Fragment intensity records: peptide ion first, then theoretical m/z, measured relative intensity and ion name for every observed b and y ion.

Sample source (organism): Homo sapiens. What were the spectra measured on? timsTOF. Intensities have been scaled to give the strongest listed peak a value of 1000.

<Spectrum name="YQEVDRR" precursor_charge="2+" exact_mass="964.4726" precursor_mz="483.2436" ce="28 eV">
<masses>292.129 331.220 421.172 446.247 520.240 545.315 635.267 674.358 791.368 802.417</masses>
<heights>306 494 1000 288 619 513 587 413 312 256</heights>
<ann>"b2+" "y2+" "b3+" "y3+" "b4+" "y4+" "b5+" "y5+" "b6+" "y6+"</ann>
</Spectrum>

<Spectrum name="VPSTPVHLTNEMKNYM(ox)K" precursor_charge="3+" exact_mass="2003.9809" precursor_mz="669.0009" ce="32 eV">
<masses>284.160 359.698 581.329 699.349 718.388 904.937 929.945 953.464 1287.607</masses>
<heights>562 848 197 540 466 1000 904 573 118</heights>
<ann>"b3+" "b7++" "b6+" "y5+" "b7+" "y15++" "b16++" "y16++" "y10+"</ann>
</Spectrum>

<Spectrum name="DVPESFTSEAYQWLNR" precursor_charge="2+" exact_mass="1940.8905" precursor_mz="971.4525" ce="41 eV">
<masses>289.162 402.246 441.198 528.230 588.325 675.298 716.384 776.346 863.378 879.447 950.484 992.421 1063.458 1079.527 1166.559 1226.521 1267.607 1354.580 1414.675 1501.707 1540.659 1653.743</masses>
<heights>684 296 521 475 653 403 857 673 250 230 1000 296 475 148 255 224 633 459 745 332 255 602</heights>
<ann>"y2+" "y3+" "b4+" "b5+" "y4+" "b6+" "y5+" "b7+" "b8+" "y6+" "y7+" "b9+" "b10+" "y8+" "y9+" "b11+" "y10+" "b12+" "y11+" "y12+" "b13+" "b14+"</ann>
</Spectrum>

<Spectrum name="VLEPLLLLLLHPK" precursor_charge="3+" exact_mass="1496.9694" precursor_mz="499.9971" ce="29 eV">
<masses>381.224 439.255 494.309 552.339 578.894 607.393 720.477 833.561 946.645 1059.729 1156.782</masses>
<heights>1000 500 777 706 875 500 857 562 447 393 688</heights>
<ann>"y3+" "b4+" "y4+" "b5+" "y10++" "y5+" "y6+" "y7+" "y8+" "y9+" "y10+"</ann>
</Spectrum>

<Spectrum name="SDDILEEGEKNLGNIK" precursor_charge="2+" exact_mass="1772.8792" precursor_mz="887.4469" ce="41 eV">
<masses>260.197 318.093 431.177 544.345 658.388 673.304 786.483 859.368 988.411 1101.590 1230.632 1343.633 1514.697</masses>
<heights>590 932 1000 658 359 376 342 316 436 436 350 487 461</heights>
<ann>"y2+" "b3+" "b4+" "y5+" "y6+" "b6+" "y7+" "b8+" "b9+" "y10+" "y11+" "b12+" "b14+"</ann>
</Spectrum>

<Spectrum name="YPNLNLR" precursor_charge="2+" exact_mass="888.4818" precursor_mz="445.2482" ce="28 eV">
<masses>288.203 402.246 515.330 629.373 726.426</masses>
<heights>697 963 1000 624 844</heights>
<ann>"y2+" "y3+" "y4+" "y5+" "y6+"</ann>
</Spectrum>

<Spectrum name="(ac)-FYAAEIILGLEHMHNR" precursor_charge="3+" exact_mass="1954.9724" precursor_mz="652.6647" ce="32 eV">
<masses>289.162 353.150 424.187 426.221 495.224 497.238 553.780 557.261 610.322 666.864 694.320 731.385 737.350 766.904 802.422 823.363 883.954 936.447 993.468 1106.552 1219.636</masses>
<heights>287 956 632 397 463 831 743 941 412 654 750 471 265 853 1000 706 750 287 860 397 272</heights>
<ann>"y2+" "b2+" "b3+" "y3+" "b4+" "y8++" "y9++" "y4+" "y10++" "y11++" "y5+" "y12++" "b6+" "y13++" "y14++" "y6+" "y15++" "y7+" "y8+" "y9+" "y10+"</ann>
</Spectrum>

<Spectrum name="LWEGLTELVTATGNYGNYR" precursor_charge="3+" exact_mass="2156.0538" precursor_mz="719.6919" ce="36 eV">
<masses>300.171 338.182 429.213 452.225 472.715 486.235 509.247 558.757 599.319 672.310 700.366 729.355 786.353 829.409 843.374 929.453 942.493 944.422 1015.459 1041.562 1116.507 1215.575 1328.659</masses>
<heights>251 236 255 284 472 240 487 476 373 1000 192 136 749 849 664 476 443 904 638 188 657 181 196</heights>
<ann>"b2+" "y2+" "b3+" "y3+" "y8++" "b4+" "y4+" "y10++" "b5+" "y5+" "b6+" "y13++" "y6+" "b7+" "y7+" "y17++" "b8+" "y8+" "y9+" "b9+" "y10+" "y11+" "y12+"</ann>
</Spectrum>

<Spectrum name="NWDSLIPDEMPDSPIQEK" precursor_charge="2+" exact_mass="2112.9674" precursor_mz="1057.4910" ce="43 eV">
<masses>301.130 616.273 729.357 913.463 1070.479 1288.573 1385.625</masses>
<heights>1000 309 551 228 537 500 346</heights>
<ann>"b2+" "b5+" "b6+" "y8+" "b9+" "y11+" "y12+"</ann>
</Spectrum>

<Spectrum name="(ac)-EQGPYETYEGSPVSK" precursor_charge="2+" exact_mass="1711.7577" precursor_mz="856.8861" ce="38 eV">
<masses>300.119 333.213 357.140 430.266 517.298 574.320 617.257 703.362 746.299 847.347 866.425 967.473 1096.516 1259.579 1283.506 1356.632 1413.653</masses>
<heights>514 204 282 392 149 458 215 343 309 287 414 431 1000 215 635 536 287</heights>
<ann>"b2+" "y3+" "b3+" "y4+" "y5+" "y6+" "b5+" "y7+" "b6+" "b7+" "y8+" "y9+" "y10+" "y11+" "b11+" "y12+" "y13+"</ann>
</Spectrum>

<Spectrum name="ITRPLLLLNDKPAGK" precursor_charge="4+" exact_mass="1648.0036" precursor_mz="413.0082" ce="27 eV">
<masses>275.171 365.198 371.240 372.224 468.293 500.319 581.377 591.366 615.346 639.401 639.893 694.461 729.389 842.473</masses>
<heights>718 1000 444 615 539 581 1000 479 461 701 769 316 692 197</heights>
<ann>"y3+" "y7++" "b3+" "y4+" "b4+" "y5+" "b5+" "y11++" "y6+" "b11++" "y12++" "b6+" "y7+" "y8+"</ann>
</Spectrum>

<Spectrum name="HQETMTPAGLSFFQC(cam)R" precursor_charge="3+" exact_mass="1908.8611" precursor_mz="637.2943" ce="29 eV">
<masses>266.125 335.150 364.655 379.176 395.167 413.182 463.208 477.211 533.753 577.269 591.790 610.277 627.255 728.303 757.345 758.358 844.377 868.382 896.393 953.415 957.461 1014.483 1066.499 1085.520 1153.531 1182.572</masses>
<heights>289 433 582 582 403 667 403 438 647 289 348 632 219 1000 323 383 308 134 279 234 249 483 269 274 259 413</heights>
<ann>"b2+" "y2+" "b6++" "y5++" "b3+" "b7++" "y3+" "b9++" "b10++" "b11++" "y10++" "y4+" "b5+" "b6+" "y5+" "y13++" "y6+" "b15++" "b8+" "b9+" "y7+" "y8+" "b10+" "y9+" "b11+" "y10+"</ann>
</Spectrum>

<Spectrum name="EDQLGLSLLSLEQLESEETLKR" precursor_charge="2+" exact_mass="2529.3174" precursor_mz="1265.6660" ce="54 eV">
<masses>656.325 862.463 1104.589 1361.691 1674.891</masses>
<heights>604 333 1000 375 438</heights>
<ann>"b6+" "y7+" "y9+" "y11+" "y14+"</ann>
</Spectrum>

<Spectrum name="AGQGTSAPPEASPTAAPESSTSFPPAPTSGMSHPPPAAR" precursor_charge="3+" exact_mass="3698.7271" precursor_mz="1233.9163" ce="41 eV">
<masses>415.194 510.756 573.263 785.893 967.448 1054.480 1564.243</masses>
<heights>542 588 412 569 1000 379 556</heights>
<ann>"b5+" "y10++" "b7+" "y16++" "b11+" "b12+" "y32++"</ann>
</Spectrum>